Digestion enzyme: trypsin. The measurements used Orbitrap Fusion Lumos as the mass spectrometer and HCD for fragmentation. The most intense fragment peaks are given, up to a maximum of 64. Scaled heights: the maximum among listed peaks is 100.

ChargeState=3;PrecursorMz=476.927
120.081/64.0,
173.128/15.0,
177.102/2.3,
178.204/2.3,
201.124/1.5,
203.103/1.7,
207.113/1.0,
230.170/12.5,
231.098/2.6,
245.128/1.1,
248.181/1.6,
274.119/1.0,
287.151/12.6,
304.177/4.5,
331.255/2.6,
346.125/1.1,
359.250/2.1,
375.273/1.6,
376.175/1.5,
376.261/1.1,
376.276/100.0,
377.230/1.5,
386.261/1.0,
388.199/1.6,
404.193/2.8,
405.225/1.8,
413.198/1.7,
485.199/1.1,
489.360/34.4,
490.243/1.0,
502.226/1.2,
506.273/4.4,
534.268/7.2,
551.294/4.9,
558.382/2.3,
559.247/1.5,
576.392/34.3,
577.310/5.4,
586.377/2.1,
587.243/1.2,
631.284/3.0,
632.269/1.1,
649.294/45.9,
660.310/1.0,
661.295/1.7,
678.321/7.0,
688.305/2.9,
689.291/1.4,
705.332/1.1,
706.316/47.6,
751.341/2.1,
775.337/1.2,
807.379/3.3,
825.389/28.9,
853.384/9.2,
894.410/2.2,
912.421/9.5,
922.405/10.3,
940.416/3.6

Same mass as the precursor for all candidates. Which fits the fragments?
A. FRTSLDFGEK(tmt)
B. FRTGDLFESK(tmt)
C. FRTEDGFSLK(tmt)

Option C, FRTEDGFSLK(tmt). Count of matched b and y ions: 3 for A, 3 for B and 10 for C.

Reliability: almost certain, 99%
Annotation: 376.276 = y1, 489.360 = y2, 576.392 = y3, 304.177 = b2, 405.225 = b3, 534.268 = b4, 649.294 = b5, 706.316 = b6, 853.384 = b7, 940.416 = b8, 359.250 = y1-NH3, 558.382 = y3-H2O, 287.151 = b2-NH3, 388.199 = b3-NH3, 631.284 = b5-H2O, 632.269 = b5-NH3, 688.305 = b6-H2O, 689.291 = b6-NH3, 922.405 = b8-H2O, 377.230 = a3, 506.273 = a4, 678.321 = a6, 825.389 = a7, 912.421 = a8, 173.128 = internal-SL-CO, 201.124 = internal-SL, 203.103 = internal-TE-CO, 231.098 = internal-TE, 346.125 = internal-TED, 502.226 = internal-RTED, 120.081 = imm F, 230.170 = whole tag